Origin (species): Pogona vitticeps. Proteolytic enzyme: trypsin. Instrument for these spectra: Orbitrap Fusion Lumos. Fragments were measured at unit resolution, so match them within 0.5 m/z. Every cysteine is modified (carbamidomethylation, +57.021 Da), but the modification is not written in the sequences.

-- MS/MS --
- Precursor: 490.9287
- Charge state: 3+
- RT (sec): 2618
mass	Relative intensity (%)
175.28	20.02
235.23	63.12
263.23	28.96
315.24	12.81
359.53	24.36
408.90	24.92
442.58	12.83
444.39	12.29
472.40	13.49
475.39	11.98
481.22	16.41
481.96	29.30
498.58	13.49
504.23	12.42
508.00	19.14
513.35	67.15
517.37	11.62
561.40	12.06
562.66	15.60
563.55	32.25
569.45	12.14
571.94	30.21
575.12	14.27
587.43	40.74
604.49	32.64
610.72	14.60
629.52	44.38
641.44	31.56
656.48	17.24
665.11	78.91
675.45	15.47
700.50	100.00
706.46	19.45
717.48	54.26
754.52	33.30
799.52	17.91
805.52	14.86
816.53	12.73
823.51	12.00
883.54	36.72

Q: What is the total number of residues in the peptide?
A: Residues: 13.

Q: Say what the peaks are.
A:
175.28 → y1 +R
513.35 → y4 +PLQ
641.44 → y5 +K
754.52 → y6 +I
883.54 → y7 +E
442.58 → y7++
508.00 → y8++ +M
571.94 → y9++ +Q
629.52 → y10++ +D
665.11 → y11++ +A
700.50 → y12++ +A

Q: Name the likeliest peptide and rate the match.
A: AAADQMEIKPLQR
ID confidence: 99%
Other possibilities: -